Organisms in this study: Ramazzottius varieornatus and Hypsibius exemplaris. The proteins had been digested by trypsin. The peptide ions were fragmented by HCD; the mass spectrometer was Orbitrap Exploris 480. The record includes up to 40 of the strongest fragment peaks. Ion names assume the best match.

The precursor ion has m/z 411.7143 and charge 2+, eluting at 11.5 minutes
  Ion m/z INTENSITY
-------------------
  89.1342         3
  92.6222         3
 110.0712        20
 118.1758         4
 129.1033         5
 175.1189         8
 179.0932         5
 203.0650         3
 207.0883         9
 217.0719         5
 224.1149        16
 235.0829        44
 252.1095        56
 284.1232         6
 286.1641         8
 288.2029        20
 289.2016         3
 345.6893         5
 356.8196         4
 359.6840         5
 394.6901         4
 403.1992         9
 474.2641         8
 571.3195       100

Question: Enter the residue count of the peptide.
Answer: Its length is 7 residues.

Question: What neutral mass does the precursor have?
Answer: 821.414 Da, i.e. (m/z − 1.00728) × 2.

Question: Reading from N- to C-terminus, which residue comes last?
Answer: It is arginine (R).

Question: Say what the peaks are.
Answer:
110.0712: imm H
175.1189: y1
224.1149: a2
235.0829: b2-NH3
252.1095: b2
284.1232: int PGE
286.1641: y5 2+
288.2029: y2
345.6893: y6-H2O 2+
403.1992: prec-NH3 2+
474.2641: y4
571.3195: y5

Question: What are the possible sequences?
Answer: NHPGEIR
Confidence: fairly high, 95%

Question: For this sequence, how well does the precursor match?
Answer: Expected m/z 411.7145; deviation -0.4 ppm.

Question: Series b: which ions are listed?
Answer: b2.

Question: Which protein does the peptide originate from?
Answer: Elongation factor 1-alpha (RvY_12370-1, A0A1D1VJB8, Ramazzottius varieornatus), residues 348 to 354; number of other genes with the same peptide: 2.